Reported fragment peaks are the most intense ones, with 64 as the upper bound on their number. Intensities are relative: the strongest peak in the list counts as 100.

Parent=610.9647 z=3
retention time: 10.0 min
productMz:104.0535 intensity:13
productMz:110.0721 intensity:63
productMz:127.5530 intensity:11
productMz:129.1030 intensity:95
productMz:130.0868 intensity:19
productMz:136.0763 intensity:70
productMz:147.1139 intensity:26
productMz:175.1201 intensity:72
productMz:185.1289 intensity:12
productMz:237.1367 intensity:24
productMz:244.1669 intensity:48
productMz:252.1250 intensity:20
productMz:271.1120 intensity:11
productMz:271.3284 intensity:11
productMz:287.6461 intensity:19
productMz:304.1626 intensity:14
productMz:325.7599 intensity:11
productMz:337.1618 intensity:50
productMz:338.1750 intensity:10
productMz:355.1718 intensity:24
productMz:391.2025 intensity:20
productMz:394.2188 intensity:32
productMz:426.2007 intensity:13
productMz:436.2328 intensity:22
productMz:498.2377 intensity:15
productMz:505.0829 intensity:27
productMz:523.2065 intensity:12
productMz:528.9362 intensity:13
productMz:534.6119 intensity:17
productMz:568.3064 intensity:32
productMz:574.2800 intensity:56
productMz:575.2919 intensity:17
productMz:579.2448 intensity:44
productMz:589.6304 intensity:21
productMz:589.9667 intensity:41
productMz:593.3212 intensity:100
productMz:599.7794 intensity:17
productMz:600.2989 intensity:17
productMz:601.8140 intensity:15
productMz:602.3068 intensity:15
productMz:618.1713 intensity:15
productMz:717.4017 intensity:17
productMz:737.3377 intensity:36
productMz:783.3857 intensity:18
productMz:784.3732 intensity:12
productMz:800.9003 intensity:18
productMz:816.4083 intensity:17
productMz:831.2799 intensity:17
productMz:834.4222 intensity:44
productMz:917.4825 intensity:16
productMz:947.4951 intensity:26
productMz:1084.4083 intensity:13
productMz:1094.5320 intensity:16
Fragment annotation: 104.0535 [imm. M], 129.1030 [y1-H2O], 130.0868 [y1-NH3], 136.0763 [imm. Y], 147.1139 [y1], 252.1250 [b4^2], 287.6461 [b5^2], 574.2800 [b5], 589.6304 [prec-CH4SO^3], 589.9667 [prec-CH4SO^3 13C], 737.3377 [b6], 816.4083 [y7-H2O], 834.4222 [y7], 947.4951 [y8], 1094.5320 [y9]
Best candidate: RQAM[Oxidation]AYM[Oxidation]LDEDTVKK (confidence 90%)
Chemical formula: C76H127N21O27S2; Calculated monoisotopic mass: 1829.8652 Da; Precursor error: +3.9 ppm; Bonds covered: 6 of 14; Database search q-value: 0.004; Taxon: Acididesulfobacillus acetoxydans

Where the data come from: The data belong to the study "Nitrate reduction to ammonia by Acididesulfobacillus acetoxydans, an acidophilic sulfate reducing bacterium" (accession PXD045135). This one is from Acididesulfobacillus acetoxydans. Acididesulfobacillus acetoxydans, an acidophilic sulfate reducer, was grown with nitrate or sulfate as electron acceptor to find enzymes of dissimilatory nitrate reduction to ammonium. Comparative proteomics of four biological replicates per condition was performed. Sample details: strain: DSM 29876; material: cells; medium: anoxic basal medium with glycerol and yeast extract; time: mid-exponential phase; treatment: nitrate as electron acceptor (20 mM nitrate). Proteolytic enzyme: trypsin. Fragmentation was carried out by HCD, with Orbitrap Exploris 480 as the instrument.